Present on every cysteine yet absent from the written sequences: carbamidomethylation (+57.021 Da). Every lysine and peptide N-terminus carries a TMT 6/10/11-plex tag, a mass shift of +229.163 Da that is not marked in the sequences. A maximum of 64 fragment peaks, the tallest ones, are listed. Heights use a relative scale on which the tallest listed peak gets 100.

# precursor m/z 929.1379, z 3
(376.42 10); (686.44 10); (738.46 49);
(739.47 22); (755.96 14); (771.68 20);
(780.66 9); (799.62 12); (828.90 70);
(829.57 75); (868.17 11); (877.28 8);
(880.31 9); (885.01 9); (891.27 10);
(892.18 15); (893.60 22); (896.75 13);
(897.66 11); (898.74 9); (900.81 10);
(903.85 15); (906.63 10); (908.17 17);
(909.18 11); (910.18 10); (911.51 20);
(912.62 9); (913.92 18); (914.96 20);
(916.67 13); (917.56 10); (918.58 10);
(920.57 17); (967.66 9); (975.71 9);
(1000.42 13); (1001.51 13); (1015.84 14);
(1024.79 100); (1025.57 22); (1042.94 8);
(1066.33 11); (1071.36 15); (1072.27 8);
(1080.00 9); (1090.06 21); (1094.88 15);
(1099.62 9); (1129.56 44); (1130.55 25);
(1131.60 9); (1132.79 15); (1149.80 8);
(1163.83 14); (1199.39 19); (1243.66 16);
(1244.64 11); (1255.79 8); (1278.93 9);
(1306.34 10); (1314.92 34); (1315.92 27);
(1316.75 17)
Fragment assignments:
738.46 y6
1000.42 y8
1129.56 y9
686.44 b5
799.62 b6
771.68 b13^2
828.90 b14^2
893.60 b15^2
1024.79 b17^2
1090.06 b18^2
1163.83 b19^2
1199.39 b20^2
1255.79 b21^2
1306.34 b22^2
911.51 b7-NH3
739.47 y6+i
912.62 b7-NH3+i
1130.55 y9+i
Peptide matches:
#1 AGLQSLEASGRLEDEFDMFALTR	very strong, 99%
PTMs: only the fixed ones
Theoretical neutral mass: 2784.3955 Da
Mass error: -1.3 ppm
Cleavages seen: 11 of 22
Source protein: Target of Myb1 membrane trafficking protein (TOM1, O60784)
Location: 351-373
Taxon: Homo sapiens
Measured neutral mass: 2784.392 Da
Order taken from the database: A1-S5, E7-E13, F16-D17

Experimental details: The biological source of the sample is Homo sapiens. The protease here was trypsin. The mass spectrometer used was Orbitrap Fusion Lumos, with CID as the fragmentation method. Expect fragment mass errors of up to 0.5 m/z.